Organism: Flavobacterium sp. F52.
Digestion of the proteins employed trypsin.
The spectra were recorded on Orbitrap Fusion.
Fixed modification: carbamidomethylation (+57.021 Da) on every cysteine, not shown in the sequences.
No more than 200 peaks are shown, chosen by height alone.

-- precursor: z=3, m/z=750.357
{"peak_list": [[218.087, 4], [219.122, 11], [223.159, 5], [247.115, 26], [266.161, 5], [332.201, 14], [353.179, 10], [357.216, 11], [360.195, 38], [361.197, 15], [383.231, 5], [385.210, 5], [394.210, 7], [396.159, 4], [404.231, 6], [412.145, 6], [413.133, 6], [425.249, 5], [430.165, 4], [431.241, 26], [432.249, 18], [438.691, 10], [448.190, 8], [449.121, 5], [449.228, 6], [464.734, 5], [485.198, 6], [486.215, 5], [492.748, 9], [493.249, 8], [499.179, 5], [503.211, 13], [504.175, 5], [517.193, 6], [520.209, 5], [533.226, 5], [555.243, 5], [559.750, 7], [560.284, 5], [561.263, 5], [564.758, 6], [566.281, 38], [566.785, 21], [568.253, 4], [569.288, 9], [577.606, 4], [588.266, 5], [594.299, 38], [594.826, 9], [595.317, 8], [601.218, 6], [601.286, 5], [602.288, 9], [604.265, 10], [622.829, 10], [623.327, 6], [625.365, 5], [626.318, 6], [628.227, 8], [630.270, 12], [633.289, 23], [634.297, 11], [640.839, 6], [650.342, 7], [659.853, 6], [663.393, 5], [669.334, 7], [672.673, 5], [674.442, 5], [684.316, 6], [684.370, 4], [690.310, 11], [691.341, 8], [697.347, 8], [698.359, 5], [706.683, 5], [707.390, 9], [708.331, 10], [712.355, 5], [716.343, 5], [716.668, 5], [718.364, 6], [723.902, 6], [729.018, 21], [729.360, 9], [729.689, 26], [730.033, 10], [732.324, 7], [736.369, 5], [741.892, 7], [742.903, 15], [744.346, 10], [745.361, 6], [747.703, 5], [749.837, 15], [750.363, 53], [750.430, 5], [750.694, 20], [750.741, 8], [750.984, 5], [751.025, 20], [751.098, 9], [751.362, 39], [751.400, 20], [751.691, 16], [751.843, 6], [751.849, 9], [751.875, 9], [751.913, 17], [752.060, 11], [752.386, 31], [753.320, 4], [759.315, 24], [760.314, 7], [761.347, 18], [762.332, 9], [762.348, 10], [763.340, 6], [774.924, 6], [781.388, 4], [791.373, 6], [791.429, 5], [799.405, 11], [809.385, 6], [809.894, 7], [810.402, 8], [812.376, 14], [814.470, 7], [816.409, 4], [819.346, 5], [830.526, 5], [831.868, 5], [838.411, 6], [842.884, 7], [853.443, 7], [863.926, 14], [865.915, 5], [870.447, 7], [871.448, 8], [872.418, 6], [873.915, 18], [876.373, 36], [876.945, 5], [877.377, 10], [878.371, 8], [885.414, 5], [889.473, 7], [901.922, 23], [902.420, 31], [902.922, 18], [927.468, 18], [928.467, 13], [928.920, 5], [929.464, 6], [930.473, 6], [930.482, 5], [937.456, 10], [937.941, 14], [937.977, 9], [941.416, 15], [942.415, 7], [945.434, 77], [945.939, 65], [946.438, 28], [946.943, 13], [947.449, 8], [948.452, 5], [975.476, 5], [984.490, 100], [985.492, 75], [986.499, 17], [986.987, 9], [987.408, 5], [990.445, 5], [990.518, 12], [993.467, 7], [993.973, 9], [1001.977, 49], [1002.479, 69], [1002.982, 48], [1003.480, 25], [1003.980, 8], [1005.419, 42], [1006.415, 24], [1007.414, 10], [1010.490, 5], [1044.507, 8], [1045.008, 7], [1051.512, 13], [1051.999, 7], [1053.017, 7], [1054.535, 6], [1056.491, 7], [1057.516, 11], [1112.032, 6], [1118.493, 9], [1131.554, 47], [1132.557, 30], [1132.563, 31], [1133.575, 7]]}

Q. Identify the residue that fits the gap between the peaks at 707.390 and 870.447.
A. The gap equals 163.057 and corresponds to tyrosine (Y), which has a residue mass of 163.063.

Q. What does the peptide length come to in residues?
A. The peptide is 20 residues long.

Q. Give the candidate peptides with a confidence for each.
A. {"M[Oxidation]VLSGEGADELFGGYLYFHK": "99%"}

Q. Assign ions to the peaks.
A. y8 (984.49), y17 2+ (945.43), y8 M+1 (985.49), y18 2+ M+1 (1002.48), y17 2+ M+1 (945.94), y18 2+ (1001.98), y18 2+ M+2 (1002.98), y9 (1131.55), b10 (1005.42), y4 (594.30), y9 2+ (566.28), b3 (360.20), b9 (876.37), y16 2+ M+1 (902.42), y9 M+1 (1132.56), y9 M+1 (1132.56), y17 2+ M+2 (946.44), b2 (247.12), y3 (431.24), y18 2+ M+3 (1003.48), b10 M+1 (1006.42), y16 2+ (901.92), b6 (633.29), parent-CH4SO 3+ (729.02), y9 2+ M+1 (566.79), b8 (761.35), y7 (927.47), y16 2+ M+2 (902.92), y8 M+2 (986.50), b10-CH4SO (941.42), b3 M+1 (361.20), b9-CH4SO (812.38), a3 (332.20), y19 2+ (1051.51), y7 M+1 (928.47), y17 2+ M+3 (946.94), b6 M+1 (634.30), b7 (690.31), y10 2+ (622.83), b8 M+1 (762.35), b9 M+1 (877.38), parent-H2O 3+ (744.35), b10 M+2 (1007.41), y5 (707.39), b11 (1118.49), y18-NH3 2+ M+1 (993.97), b6-CH4SO (569.29), y8 2+ (492.75), b8-CH4SO (697.35), y8 2+ M+1 (493.25), y6 (870.45), y18-NH3 2+ (993.47), b10-CH4SO M+1 (942.42), y9 M+2 (1133.58), y10 2+ M+1 (623.33), y7 M+2 (929.46), y7 M+3 (930.47), b10-H2O (987.41), y2-H2O (266.16)

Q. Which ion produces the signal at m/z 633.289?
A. The ion b6 accounts for m/z 633.289: the first 6 residues (MVLSGE), charge 1+.